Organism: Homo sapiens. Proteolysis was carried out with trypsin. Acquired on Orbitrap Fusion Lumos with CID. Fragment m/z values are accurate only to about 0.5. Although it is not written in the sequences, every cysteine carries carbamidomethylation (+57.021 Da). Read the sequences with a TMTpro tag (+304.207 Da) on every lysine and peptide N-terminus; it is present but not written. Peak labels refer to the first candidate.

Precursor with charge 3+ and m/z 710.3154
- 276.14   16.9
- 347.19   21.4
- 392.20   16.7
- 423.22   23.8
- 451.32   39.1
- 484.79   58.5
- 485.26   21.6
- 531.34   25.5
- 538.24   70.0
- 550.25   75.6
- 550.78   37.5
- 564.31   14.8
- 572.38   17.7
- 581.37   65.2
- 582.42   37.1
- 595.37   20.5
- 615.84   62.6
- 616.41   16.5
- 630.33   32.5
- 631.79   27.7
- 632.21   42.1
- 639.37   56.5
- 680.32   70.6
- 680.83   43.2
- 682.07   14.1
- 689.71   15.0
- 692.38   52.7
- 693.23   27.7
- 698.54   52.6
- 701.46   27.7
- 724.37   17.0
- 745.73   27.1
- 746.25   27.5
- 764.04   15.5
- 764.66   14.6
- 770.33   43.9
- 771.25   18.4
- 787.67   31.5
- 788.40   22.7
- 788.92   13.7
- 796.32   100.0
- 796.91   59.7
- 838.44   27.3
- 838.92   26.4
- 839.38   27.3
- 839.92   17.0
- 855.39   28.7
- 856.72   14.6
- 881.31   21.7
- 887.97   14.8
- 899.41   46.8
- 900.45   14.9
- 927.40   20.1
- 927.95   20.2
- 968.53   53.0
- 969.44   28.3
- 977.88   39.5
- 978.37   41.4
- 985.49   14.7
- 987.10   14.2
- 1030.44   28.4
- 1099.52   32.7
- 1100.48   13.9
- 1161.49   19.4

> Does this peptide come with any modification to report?
No.

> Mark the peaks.
276.14 → y2
423.22 → y3
538.24 → y4
639.37 → y5
770.33 → y6
899.41 → y7
1030.44 → y8
1161.49 → y9
581.37 → y9²⁺
564.31 → b2
724.37 → b3
855.39 → b4
968.53 → b5
1099.52 → b6
615.84 → b7²⁺
680.32 → b8²⁺
745.73 → b9²⁺
796.32 → b10²⁺
927.40 → b12²⁺
978.37 → b13²⁺
572.38 → y9-H2O²⁺
771.25 → y6 13C
900.45 → y7 13C
969.44 → b5 13C
1100.48 → b6 13C

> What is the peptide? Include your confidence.
* QMCMIMMEMTDFTR: secure

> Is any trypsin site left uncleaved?
None.

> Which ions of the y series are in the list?
y2, y3, y4, y5, y6, y7, y8 and y9.

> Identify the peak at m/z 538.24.
m/z 538.24 = y4; the last 4 residues (DFTR), charge 1+.